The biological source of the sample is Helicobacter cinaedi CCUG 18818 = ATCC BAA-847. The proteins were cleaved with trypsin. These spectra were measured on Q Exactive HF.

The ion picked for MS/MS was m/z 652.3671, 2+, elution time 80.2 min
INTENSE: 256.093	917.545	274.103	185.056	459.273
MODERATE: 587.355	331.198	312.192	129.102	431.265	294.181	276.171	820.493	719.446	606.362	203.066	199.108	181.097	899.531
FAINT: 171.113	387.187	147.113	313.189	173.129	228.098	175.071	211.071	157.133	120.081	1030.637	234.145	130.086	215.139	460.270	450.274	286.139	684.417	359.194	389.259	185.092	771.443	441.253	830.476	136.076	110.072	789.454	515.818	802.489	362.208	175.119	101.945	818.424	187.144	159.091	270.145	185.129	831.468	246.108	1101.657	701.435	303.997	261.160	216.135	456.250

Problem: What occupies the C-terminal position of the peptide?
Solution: Lysine, K.

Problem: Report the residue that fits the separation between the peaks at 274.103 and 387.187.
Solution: Gap of 113.084 observed, consistent with residue mass 113.084 for leucine or isoleucine (L/I).

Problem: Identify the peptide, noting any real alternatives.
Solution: DSALPTLFKPSK
Assignment confidence: 0.99
Other possibilities: none

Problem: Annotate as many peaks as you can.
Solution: 120.081 immonium F; 129.102 y1-H2O; 130.086 y1-NH3; 147.113 y1; 157.133 internal AL-CO; 171.113 internal PT-CO; 175.071 a2; 181.097 internal PT-H2O; 185.056 b2-H2O; 185.092 internal PS; 185.129 internal AL; 187.144 internal TL-CO; 199.108 internal PT; 203.066 b2; 215.139 internal TL; 216.135 y2-H2O; 234.145 y2; 246.108 a3; 256.093 b3-H2O; 261.160 internal LF; 274.103 b3; 276.171 internal FK; 294.181 internal LPT-H2O; 312.192 internal LPT; 313.189 y3-H2O; 331.198 y3; 359.194 a4; 362.208 internal TLF; 387.187 b4; 450.274 y8-H2O^2; 459.273 y8^2; 515.818 y9^2; 587.355 internal PTLFK; 606.362 y5; 701.435 y6-H2O; 719.446 y6; 802.489 y7-H2O; 820.493 y7; 899.531 y8-H2O; 917.545 y8; 1030.637 y9; 1101.657 y10